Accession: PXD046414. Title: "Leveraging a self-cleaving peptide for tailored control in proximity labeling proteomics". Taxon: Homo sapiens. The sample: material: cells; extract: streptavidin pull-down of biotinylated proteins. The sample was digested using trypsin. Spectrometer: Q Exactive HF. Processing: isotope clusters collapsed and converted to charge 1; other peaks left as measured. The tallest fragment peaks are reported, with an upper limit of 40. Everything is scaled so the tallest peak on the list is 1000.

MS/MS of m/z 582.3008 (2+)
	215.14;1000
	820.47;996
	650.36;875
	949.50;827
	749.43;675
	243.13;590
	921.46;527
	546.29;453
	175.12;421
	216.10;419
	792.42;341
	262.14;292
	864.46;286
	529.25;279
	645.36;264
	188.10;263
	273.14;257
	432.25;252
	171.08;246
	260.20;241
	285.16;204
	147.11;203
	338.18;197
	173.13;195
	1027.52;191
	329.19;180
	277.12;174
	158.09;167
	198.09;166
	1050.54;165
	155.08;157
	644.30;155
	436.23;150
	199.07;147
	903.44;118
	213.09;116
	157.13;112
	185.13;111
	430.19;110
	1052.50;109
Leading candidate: LEEFVNGLDK
Estimated confidence: almost certain
Other candidates: n/a
Formula: C52H82N12O18; Theoretical neutral mass: 1162.5870 Da; Cleavages seen: 7 of 9; Protein match: Regulation of nuclear pre-mRNA domain-containing protein 2 (RPRD2, Q5VT52); Taxon: Homo sapiens; Order taken from the database: L1-E2, G7-L8
Peaks accounted for: 147.11 -> y1, 215.14 -> a2, 243.13 -> b2, 262.14 -> y2, 285.16 -> int(NGL), 432.25 -> y4, 529.25 -> y5-NH3, 546.29 -> y5, 645.36 -> y6, 792.42 -> y7, 903.44 -> y8-H2O, 921.46 -> y8